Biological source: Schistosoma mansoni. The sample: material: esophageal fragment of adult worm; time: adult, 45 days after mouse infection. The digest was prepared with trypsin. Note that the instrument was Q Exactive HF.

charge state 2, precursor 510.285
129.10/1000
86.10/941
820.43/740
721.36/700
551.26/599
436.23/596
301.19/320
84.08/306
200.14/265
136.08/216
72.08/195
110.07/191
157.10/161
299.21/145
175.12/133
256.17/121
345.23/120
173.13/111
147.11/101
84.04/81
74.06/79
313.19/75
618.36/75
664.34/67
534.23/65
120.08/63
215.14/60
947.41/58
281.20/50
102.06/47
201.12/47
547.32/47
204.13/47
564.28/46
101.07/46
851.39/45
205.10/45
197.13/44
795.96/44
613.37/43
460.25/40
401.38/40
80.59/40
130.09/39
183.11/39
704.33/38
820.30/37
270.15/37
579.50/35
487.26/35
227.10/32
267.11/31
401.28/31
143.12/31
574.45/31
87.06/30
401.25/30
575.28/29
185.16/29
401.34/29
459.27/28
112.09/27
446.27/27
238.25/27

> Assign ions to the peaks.
m/z 175.12: y1
m/z 436.23: y4
m/z 551.26: y5
m/z 664.34: y6
m/z 721.36: y7
m/z 820.43: y8
m/z 200.14: b2
m/z 299.21: b3
m/z 534.23: y5-NH3
m/z 704.33: y7-NH3
m/z 183.11: b2-NH3
m/z 281.20: b3-H2O
m/z 129.10: int. VG-CO
m/z 157.10: int. VG
m/z 72.08: imm. V
m/z 84.08: imm. K-NH3
m/z 86.10: imm. L/I
m/z 112.09: imm. R-NH3
m/z 120.08: imm. F

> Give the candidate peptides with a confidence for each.
AKVGIN(deam)GFGR (prob. 0.99)

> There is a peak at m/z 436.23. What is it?
m/z 436.23 = y4; the last 4 residues (GFGR), charge 1+.

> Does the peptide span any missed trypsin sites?
The sequence shows 1: after K2.

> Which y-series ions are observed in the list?
y1, y4, y5, y6, y7 and y8.